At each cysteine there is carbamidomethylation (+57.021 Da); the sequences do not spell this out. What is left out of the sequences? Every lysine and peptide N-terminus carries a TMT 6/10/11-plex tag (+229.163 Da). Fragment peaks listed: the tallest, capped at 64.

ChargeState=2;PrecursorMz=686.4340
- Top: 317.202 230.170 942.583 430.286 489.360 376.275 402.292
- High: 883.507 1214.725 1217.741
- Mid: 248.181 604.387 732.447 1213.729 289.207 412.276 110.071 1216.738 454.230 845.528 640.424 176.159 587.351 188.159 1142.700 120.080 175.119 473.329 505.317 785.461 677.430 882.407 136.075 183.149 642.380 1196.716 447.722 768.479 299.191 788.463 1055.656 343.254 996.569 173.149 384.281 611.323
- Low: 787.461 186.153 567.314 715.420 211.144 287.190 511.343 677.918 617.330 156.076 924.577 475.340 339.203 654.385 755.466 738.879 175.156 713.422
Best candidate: SIPLQDLK (confidence 0.99)
Modified residues: only the fixed ones
Formula: C57[13C]8H112N12[15N]2O17
Calculated monoisotopic mass: 1370.8539 Da
Precursor error: -0.3 ppm
Cleavages seen: 7 of 7
From protein: Small ribosomal subunit protein mS29 (Dap3, Q9ER88)
Residues: 62-69
Taxon: Mus musculus
Precursor neutral mass: 1370.853 Da
Peaks accounted for: 183.149 (internal-IP-CO) | 211.144 (internal-IP) | 230.170 (cleaved tag) | 289.207 (a1) | 317.202 (b1) | 339.203 (internal-PLQ) | 376.275 (y1) | 402.292 (a2) | 412.276 (b2-H2O) | 430.286 (b2) | 454.230 (internal-PLQD) | 489.360 (y2) | 567.314 (internal-PLQDL) | 604.387 (y3) | 640.424 (b4) | 677.430 (prec-H2O²⁺) | 677.918 (prec-NH3²⁺) | 715.420 (y4-NH3) | 732.447 (y4) | 768.479 (b5) | 845.528 (y5) | 883.507 (b6) | 924.577 (y6-H2O) | 942.583 (y6)

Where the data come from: Species in the dataset: Homo sapiens and Mus musculus. The sample: method: TMT isobaric labelling, high pH reversed-phase fractionation, nanoLC-MS/MS DDA; fraction: fraction 3. The digestion used trypsin. For these spectra the fragmentation method was HCD.